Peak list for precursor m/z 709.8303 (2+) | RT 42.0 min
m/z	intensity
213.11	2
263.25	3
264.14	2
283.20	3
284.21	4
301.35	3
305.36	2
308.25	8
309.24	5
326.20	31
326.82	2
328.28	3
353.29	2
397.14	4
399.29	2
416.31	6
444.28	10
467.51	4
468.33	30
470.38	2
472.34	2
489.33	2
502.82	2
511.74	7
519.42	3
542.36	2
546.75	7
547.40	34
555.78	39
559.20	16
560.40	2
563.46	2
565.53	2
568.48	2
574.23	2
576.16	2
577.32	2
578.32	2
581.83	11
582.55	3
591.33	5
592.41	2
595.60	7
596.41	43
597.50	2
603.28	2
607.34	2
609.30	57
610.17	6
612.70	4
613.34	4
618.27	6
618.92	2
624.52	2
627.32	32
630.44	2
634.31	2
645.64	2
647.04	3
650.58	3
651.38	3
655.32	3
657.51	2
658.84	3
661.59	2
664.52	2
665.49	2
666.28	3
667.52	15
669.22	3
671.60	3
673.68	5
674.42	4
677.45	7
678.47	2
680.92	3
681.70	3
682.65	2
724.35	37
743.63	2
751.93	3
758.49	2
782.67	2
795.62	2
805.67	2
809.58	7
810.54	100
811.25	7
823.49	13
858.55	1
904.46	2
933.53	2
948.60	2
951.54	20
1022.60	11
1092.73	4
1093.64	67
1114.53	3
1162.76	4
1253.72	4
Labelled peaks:
326.20: y2
397.14: y3
609.30: y5
724.35: y6
823.49: y7
951.54: y8
468.33: b1
596.41: b2
810.54: b4
1022.60: b6
1093.64: b7
1253.72: b8
308.25: y2-H2O
591.33: y5-H2O
933.53: y8-H2O
677.45: b3-H2O
667.52: a3
592.41: y5-H2O iso1
597.50: b2 iso1
610.17: y5 iso1
Rank 1: (+304.21)-YQVDPDAC(+57.02)F
Match confidence: near certain
Mods: an iTRAQ 8-plex tag on the N-terminus and carbamidomethylation on C8
Elemental formula: C56[13C]7H91N14[15N]O20S
Precursor error: -2.1 ppm
Bonds covered: 7 of 8
Protein: Non-selective voltage-gated ion channel VDAC1 (Vdac1, Q9Z2L0)
Protein positions: 225-233
Order not fixed by the main ion series: P5-D6

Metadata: Species: Rattus rattus. Conditions of this sample: material: INS-1E insulinoma cells; strain: INS-1E. For digestion, trypsin was used. Measured on LTQ Orbitrap Velos (CID). Fragment m/z values are accurate only to about 0.5.